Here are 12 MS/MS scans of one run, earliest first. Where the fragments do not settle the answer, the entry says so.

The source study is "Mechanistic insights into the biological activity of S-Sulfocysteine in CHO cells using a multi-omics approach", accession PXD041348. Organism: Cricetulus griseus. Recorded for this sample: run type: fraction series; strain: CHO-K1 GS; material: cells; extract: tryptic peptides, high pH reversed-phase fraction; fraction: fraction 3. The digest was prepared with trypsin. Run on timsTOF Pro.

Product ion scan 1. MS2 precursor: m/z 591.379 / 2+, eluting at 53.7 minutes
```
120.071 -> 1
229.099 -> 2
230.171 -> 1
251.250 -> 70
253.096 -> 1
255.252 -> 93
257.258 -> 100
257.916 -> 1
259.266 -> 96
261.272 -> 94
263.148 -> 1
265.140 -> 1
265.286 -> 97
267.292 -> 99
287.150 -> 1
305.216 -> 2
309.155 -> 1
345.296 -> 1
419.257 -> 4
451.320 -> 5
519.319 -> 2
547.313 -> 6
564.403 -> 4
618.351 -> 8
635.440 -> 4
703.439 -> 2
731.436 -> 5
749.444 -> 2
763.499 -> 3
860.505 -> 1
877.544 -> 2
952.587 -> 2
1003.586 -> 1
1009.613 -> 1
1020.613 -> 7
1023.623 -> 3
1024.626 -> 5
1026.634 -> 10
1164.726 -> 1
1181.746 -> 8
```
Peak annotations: y1 +K[TMTpro] = 451.320, y2 +L = 564.403, y3 +A = 635.440, y5 +GA = 763.499, b2 +[TMTpro]-GG = 419.257, b4 +GA = 547.313, b5 +A = 618.351, b6 +L = 731.436, a4 = 519.319, a6 = 703.439, parent = 1181.746, tag ion = 305.216
Best candidate: [TMTpro]-GGGAALK[TMTpro]
Certainty: good
Matched intensity: 7%
Bonds covered: 4 of 6
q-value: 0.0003
Order not fixed by the main ion series: G1-G2, G3-A4

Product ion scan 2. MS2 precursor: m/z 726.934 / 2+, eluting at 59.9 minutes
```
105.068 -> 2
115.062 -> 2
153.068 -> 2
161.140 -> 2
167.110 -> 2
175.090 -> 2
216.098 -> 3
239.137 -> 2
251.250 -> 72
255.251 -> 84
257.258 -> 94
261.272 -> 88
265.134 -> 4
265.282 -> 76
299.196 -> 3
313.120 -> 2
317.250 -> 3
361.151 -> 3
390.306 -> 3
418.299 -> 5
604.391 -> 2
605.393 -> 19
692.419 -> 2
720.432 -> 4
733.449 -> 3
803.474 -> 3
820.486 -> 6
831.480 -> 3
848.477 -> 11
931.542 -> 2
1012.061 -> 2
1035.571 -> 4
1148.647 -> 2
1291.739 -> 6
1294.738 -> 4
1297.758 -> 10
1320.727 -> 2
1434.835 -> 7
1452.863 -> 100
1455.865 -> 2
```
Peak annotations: y3 +PGK[TMTpro] = 605.393, y4 +Q = 733.449, y5 +S = 820.486, y7 +SQ = 1035.571, b1 +[TMTpro]-L = 418.299, b4 +SQS = 720.432, b5 +Q = 848.477, a1 = 390.306, parent = 1452.863
Best candidate: [TMTpro]-LSQSQPGK[TMTpro]
Certainty: good
Matched intensity: 24%
Bonds covered: 4 of 7
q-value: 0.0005
Order not fixed by the main ion series: S2-Q3, P6-K8

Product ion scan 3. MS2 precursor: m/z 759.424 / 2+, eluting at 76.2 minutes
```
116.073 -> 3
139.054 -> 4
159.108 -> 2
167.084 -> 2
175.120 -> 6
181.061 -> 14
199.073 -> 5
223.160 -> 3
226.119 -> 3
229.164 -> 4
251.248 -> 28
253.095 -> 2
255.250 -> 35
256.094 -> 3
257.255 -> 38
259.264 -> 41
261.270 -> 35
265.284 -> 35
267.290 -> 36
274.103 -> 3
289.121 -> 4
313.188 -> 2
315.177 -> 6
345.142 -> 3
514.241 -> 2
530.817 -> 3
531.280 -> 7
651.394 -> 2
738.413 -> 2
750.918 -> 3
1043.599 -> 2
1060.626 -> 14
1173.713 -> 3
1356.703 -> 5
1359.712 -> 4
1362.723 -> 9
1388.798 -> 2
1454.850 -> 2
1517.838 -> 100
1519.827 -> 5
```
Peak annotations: y1 +R = 175.120, y4 +PQM = 531.280, y6 +PK[TMTpro] = 1060.626, y6(2+) = 530.817, y7 +L = 1173.713, y9(2+) +GA = 651.394, y10 +S = 1388.798, b3 +[Acetyl]-SSG = 274.103, b4 +A = 345.142, y4-NH3 = 514.241, y6-NH3 = 1043.599, b2-H2O = 199.073, b3-H2O = 256.094, parent-NH3(2+) = 750.918, parent = 1517.838
Best candidate: [Acetyl]-SSGALPK[TMTpro]PQMR
Certainty: good
Matched intensity: 33%
Bonds covered: 7 of 10
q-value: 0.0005
From protein: Cytochrome c oxidase subunit 6C (LOC103161269, A0A8C2LBE9)
Protein's organism: Cricetulus griseus
Order not fixed by the main ion series: P6-K7, P8-M10

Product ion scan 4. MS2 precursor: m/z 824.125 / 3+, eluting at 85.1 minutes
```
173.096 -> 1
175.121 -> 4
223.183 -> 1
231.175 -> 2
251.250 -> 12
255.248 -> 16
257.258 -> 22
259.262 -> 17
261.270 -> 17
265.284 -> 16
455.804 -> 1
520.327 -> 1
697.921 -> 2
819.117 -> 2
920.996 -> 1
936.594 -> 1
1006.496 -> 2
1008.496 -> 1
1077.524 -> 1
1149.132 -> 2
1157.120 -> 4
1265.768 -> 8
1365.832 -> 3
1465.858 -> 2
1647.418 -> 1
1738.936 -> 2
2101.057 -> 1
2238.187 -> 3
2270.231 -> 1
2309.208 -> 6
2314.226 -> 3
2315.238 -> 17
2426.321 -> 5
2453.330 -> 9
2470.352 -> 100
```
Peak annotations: y1 +R = 175.121, y8 = 1006.496, y9 +A = 1077.524, b6 = 1265.768, b10 = 1738.936, parent = 2470.352
Best candidate: [TMTpro]-K[TMTpro]AETVQQAC[Carbamidomethyl]NTELTLR
Certainty: good
Matched intensity: 41%
Bonds covered: 5 of 15
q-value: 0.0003
Order not fixed by the main ion series: K1-Q6, C9-N10, T11-L15

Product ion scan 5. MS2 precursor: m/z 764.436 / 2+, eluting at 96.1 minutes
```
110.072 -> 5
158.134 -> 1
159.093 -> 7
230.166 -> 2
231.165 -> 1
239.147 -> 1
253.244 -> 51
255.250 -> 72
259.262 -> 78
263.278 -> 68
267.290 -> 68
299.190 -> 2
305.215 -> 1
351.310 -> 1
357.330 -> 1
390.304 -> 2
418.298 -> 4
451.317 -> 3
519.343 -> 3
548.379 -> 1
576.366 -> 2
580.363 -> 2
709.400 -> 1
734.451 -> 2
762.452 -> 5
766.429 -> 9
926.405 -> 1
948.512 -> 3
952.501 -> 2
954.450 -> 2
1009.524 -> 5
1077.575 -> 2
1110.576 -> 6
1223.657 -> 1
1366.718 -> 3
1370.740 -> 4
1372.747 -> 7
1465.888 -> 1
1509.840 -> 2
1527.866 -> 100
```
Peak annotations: y1 +K[TMTpro] = 451.317, y2 +E = 580.363, y3 +E = 709.400, y4 +G = 766.429, y5 +W = 952.501, y6 +G = 1009.524, y7 +T = 1110.576, b1 +[TMTpro]-I = 418.298, b2 +T = 519.343, b3 +G = 576.366, b4 +W = 762.452, b6 +GE = 948.512, b7 +E = 1077.575, a1 = 390.304, a3 = 548.379, a4 = 734.451, parent = 1527.866, immonium W = 159.093, tag ion = 305.215
Best candidate: [TMTpro]-ITGWGEEK[TMTpro]
Certainty: good
Matched intensity: 30%
Bonds covered: 7 of 7
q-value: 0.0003
From protein: Tubulointerstitial nephritis antigen-like (Tinagl1, G3H1W4)
Protein's organism: Cricetulus griseus
Order not fixed by the main ion series: none

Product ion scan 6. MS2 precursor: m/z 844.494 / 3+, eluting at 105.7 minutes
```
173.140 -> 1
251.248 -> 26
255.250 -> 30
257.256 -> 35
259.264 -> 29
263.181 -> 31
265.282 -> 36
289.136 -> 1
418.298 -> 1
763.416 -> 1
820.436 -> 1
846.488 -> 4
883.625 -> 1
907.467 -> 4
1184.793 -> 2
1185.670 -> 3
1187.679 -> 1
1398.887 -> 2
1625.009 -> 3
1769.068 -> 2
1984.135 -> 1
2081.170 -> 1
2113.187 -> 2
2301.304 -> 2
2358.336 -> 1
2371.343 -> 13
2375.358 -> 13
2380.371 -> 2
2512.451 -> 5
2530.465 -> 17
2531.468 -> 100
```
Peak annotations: y2 +K[TMTpro]K[TMTpro] = 883.625, y5 +TSL = 1184.793, y9 = 1625.009, y11 +GS = 1769.068, b1 +[TMTpro]-L = 418.298, b4 +ESE = 763.416, b5 +G = 820.436, b6 +S = 907.467, b14 = 2081.170, parent = 2531.468
Best candidate: [TMTpro]-LESEGSPETLTSLK[TMTpro]K[TMTpro]
Certainty: good
Matched intensity: 31%
Bonds covered: 7 of 14
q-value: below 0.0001
Order not fixed by the main ion series: E2-E4, P7-L10, T11-L13

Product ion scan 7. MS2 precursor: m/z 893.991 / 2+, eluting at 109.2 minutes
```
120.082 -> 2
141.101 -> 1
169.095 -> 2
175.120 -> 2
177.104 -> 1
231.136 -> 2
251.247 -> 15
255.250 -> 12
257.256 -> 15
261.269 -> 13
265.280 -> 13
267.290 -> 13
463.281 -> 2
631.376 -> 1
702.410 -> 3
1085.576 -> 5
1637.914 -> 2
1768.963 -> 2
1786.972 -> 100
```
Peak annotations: y1 +R = 175.120, y11 = 1085.576, b2 +[TMTpro]-AS = 463.281, b4 +PA = 631.376, b5 +A = 702.410, parent = 1786.972, immonium F = 120.082
Best candidate: [TMTpro]-ASPAAPPLAAAADGFR
Certainty: good
Matched intensity: 56%
Bonds covered: 4 of 15
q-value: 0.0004
From protein: Acyl-coenzyme A diphosphatase NUDT19 (A0A8C2QJN3)
Protein's organism: Cricetulus griseus
Order not fixed by the main ion series: A1-S2, P3-A4, P6-F15

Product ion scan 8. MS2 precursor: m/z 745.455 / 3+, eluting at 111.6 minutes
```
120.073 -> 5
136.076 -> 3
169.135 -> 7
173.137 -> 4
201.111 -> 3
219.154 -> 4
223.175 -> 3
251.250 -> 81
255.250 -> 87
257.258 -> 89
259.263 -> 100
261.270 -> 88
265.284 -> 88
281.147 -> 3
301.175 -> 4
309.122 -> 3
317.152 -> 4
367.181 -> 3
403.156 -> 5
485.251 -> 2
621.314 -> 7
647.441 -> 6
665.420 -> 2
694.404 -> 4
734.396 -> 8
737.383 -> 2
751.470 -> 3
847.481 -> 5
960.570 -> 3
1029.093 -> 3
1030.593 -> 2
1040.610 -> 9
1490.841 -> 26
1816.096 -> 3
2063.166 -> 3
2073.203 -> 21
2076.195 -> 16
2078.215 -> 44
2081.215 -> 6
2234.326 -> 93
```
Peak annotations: y3 +PVK[TMTpro] = 647.441, y13 = 1816.096, b3 +[TMTpro]-NSD = 621.314, b4 +I = 734.396, b5 +L = 847.481, b6 +I = 960.570, parent = 2234.326
Best candidate: [TMTpro]-NSDILIQTELRPVK[TMTpro]
Certainty: good
Matched intensity: 15%
Bonds covered: 6 of 13
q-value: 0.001
Order not fixed by the main ion series: S2-D3, Q7-R11, P12-K14

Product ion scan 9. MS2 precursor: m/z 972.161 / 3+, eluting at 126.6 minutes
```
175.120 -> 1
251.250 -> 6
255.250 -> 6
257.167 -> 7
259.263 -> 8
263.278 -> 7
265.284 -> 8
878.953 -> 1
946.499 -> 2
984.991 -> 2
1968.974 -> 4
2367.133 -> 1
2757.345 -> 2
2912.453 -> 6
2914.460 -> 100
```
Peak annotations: y1 +R = 175.120, y12(2+) = 878.953, y14 +PD = 1968.974, y14(2+) = 984.991, b6 = 946.499, parent = 2914.460
Best candidate: [TMTpro]-LMPGQDPDK[TMTpro]TIGDMFQNQDR
Certainty: tentative

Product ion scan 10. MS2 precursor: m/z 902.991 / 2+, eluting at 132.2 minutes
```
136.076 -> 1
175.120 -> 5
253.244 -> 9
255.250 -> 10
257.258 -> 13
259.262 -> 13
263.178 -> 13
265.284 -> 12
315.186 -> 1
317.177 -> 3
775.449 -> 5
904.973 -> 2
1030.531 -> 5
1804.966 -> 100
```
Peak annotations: y1 +R = 175.120, y8 = 1030.531, b4 = 775.449, parent = 1804.966
Best candidate: [TMTpro]-LEIDPETITWQR
Certainty: tentative

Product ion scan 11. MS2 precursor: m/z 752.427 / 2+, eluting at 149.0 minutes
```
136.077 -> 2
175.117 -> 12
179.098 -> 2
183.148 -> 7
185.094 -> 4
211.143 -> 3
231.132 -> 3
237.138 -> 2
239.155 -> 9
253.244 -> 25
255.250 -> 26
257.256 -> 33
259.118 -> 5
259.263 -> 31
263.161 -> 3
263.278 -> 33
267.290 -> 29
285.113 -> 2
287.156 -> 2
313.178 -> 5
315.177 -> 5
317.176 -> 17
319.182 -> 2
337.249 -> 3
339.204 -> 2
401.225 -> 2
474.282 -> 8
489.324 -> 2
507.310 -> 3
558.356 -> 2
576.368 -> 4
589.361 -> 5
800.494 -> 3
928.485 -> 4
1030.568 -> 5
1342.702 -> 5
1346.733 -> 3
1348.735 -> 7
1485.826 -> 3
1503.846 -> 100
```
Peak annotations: y1 +R = 175.117, y3 +WL = 474.282, y7 = 928.485, b3 +[TMTpro]-ALS = 576.368, b7 = 1030.568, b3-H2O = 558.356, parent = 1503.846
Best candidate: [TMTpro]-ALSPLEDWLR
Certainty: good
Matched intensity: 32%
Bonds covered: 3 of 9
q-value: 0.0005
Order not fixed by the main ion series: A1-S3, P4-D7, W8-L9

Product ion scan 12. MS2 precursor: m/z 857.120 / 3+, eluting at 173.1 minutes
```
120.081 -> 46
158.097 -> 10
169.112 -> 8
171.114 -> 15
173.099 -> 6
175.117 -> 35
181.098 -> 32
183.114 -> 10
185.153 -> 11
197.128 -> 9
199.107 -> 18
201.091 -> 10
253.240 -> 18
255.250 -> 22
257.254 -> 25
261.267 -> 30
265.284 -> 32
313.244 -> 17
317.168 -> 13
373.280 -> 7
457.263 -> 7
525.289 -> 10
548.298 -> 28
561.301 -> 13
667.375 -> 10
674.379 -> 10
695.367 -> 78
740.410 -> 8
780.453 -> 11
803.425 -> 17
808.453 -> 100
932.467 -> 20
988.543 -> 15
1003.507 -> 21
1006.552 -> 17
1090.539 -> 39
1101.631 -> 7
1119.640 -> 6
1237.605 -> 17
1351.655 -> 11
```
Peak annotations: y1 +R = 175.117, y5 = 561.301, y6 +I = 674.379, y7 +E = 803.425, y8 +E = 932.467, y9 +A = 1003.507, y10 +S = 1090.539, y11 +F = 1237.605, y12 +N = 1351.655, b2 +[TMTpro]-EN = 548.298, b3 +F = 695.367, b4 +I = 808.453, b6 +PT = 1006.552, b7 +I = 1119.640, b6-H2O = 988.543, b7-H2O = 1101.631, a3 = 667.375, a4 = 780.453, internal PT-CO = 171.114, internal PT-H2O = 181.098, internal PT = 199.107, immonium F = 120.081
Best candidate: [TMTpro]-ENFIPTIVNFSAEEISDAIR
Certainty: firm
Matched intensity: 69%
Bonds covered: 14 of 19
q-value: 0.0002
Order not fixed by the main ion series: E1-N2, P5-T6, S16-I19